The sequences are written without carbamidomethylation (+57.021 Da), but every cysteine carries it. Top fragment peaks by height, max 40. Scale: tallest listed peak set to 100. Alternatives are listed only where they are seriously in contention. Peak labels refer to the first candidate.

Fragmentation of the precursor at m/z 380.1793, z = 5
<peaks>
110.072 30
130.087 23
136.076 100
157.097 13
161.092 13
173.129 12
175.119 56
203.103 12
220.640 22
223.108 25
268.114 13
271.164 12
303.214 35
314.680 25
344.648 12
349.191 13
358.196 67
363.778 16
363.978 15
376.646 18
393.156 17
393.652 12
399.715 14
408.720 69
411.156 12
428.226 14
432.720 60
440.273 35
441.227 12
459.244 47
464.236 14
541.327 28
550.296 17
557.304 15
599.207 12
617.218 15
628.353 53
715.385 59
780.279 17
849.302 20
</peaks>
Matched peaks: {"110.072": "immonium H", "136.076": "immonium Y", "175.119": "y1", "203.103": "internal-TT", "220.640": "y3^2", "271.164": "y4^2", "303.214": "y2", "314.680": "y5^2", "349.191": "y6-H2O^2", "358.196": "y6^2", "399.715": "y7-H2O^2", "408.720": "y7^2", "440.273": "y3", "459.244": "y8^2", "550.296": "y10-H2O^2", "599.207": "b6-H2O", "617.218": "b6", "628.353": "y5", "715.385": "y6", "780.279": "b7", "849.302": "b8-H2O"}
Best match: MM(+15.99)HGGSYSLTTSSTHKR (60%); or M(+15.99)MHGGSYSLTTSSTHKR (35%)
Source protein: Ras-related protein Rab-40B (RAB40B, Q12829)

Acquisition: The sample comes from Homo sapiens. The digestion used trypsin. Fragmentation used: HCD.